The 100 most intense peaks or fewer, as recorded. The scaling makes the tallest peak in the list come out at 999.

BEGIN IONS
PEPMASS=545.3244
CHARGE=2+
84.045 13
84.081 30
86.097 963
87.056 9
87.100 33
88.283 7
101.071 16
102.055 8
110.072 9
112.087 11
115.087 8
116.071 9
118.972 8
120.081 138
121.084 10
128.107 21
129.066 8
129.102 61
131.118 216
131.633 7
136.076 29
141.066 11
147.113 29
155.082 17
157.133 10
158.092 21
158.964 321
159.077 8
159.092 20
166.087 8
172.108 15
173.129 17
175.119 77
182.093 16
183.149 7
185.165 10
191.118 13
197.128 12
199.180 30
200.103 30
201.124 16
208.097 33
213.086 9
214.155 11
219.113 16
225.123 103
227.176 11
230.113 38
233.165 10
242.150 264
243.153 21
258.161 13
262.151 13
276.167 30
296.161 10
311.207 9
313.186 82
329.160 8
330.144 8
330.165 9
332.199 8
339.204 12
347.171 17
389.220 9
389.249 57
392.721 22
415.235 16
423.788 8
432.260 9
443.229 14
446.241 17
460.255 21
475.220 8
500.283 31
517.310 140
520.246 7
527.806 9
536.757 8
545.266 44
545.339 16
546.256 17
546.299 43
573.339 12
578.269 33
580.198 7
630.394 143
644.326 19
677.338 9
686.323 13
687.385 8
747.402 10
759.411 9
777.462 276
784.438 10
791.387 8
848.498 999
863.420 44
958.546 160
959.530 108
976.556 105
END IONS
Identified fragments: 175.119 [y1 +R] | 276.167 [y2 +T] | 389.249 [y3 +L] | 517.310 [y4 +Q] | 630.394 [y5 +I] | 777.462 [y6 +F] | 848.498 [y7 +A] | 976.556 [y8 +Q] | 242.150 [b2 +IQ] | 313.186 [b3 +A] | 460.255 [b4 +F] | 573.339 [b5 +I] | 158.092 [y1-NH3] | 500.283 [y4-NH3] | 958.546 [y8-H2O] | 959.530 [y8-NH3] | 225.123 [b2-NH3] | 296.161 [b3-NH3] | 443.229 [b4-NH3] | 214.155 [a2] | 432.260 [a4] | 172.108 [QA-CO internal] | 191.118 [AF-CO internal] | 200.103 [QA internal] | 219.113 [AF internal] | 332.199 [AFI internal] | 347.171 [QAF internal] | 389.220 [FIQ internal] | 84.045 [imm. Q-NH3] | 86.097 [imm. L/I] | 101.071 [imm. Q] | 112.087 [imm. R-NH3] | 120.081 [imm. F] | 87.100 [imm. L/I iso1] | 121.084 [imm. F iso1] | 243.153 [b2 iso1]
Best match: IQAFIQLTR
Chance of being right: 99%
Modified residues: none; Elemental formula: C50H84N14O13; Calculated monoisotopic mass: 1088.6342 Da; Precursor mass error: +0.0 ppm; Bonds covered: 8 of 8; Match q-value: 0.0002; From protein: Glycosyl transferase (NCAV_0347, A0A2K5APG3); Location: 338-346; Neutral mass: 1088.634 Da; Order not shown by the fragments: none

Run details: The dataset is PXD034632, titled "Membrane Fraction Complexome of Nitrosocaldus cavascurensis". Sample: Candidatus Nitrosocaldus cavascurensis. The sample: material: cell membrane fraction; medium: freshwater medium with 1 mM ammonium chloride and 1 mM pyruvate; setting: bioreactor batch culture at 68 °C, pH 7.0; extract: n-dodecyl-beta-D-maltoside solubilized membrane proteins, blue-native PAGE gel bands. Digested with trypsin. The instrument used was Q Exactive HF. Peaks come from MaxQuant's processed lists, in which most multiply charged fragments are given as 1+.